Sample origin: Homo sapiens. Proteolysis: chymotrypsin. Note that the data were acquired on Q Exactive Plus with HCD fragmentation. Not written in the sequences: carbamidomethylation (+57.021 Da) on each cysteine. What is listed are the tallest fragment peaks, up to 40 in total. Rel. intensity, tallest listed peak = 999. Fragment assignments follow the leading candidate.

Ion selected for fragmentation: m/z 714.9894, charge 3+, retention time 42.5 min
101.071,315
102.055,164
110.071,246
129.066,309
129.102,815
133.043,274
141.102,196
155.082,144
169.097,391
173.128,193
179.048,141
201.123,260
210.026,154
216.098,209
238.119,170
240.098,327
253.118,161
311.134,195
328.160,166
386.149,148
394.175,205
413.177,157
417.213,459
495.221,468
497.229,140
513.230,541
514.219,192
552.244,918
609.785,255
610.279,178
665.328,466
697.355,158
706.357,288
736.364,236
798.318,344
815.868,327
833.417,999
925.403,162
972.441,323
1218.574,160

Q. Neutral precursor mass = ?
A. 2141.946 Da, found by subtracting 1.00728 from the m/z and multiplying the difference by 3.

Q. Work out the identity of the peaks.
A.
179.048	y1 +C
394.175	y3 +KS
495.221	y4 +T
552.244	y5 +G
665.328	y6 +L
736.364	y7 +A
833.417	y8 +P
417.213	y8++
497.229	y9++ +C
609.785	y12++ +PGA
815.868	y18++
129.066	b2 +GA
513.230	b6
610.279	b7 +P
925.403	b12
240.098	b3-H2O
101.071	a2
141.102	int. AP-CO
155.082	int. PG
169.097	int. AP
386.149	int. PGAC
413.177	int. PGGGGS
102.055	imm E
133.043	imm C(cam)

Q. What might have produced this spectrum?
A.
#1 GAEPSAPGGGGSPGACPALGTKSC - almost certain